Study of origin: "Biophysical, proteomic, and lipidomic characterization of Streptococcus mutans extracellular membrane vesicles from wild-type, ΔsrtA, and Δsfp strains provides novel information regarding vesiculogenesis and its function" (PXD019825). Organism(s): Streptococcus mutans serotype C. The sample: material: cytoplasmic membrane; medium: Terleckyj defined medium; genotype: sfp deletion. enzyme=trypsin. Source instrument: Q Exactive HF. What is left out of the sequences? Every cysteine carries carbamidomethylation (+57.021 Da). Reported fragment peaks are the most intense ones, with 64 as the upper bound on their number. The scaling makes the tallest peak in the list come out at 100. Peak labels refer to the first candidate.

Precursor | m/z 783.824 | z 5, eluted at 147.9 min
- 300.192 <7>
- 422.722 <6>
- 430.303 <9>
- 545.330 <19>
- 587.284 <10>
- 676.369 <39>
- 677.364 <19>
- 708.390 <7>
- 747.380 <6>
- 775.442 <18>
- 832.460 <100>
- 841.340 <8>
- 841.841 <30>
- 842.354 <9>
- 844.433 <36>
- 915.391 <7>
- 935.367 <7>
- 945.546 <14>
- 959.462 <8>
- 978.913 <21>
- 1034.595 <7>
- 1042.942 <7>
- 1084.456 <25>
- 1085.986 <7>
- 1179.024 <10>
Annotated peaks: 747.380 = y6, 844.433 = y7 +P, 422.722 = y7++, 959.462 = y8 +D, 587.284 = y10++ +DV
Rank 1: TIEQAHALDEILSKLNLKLDGVINIDVDPACLVER
Est. probability: 60%
Other possibilities: none close
Neutral mass: 3914.084 Da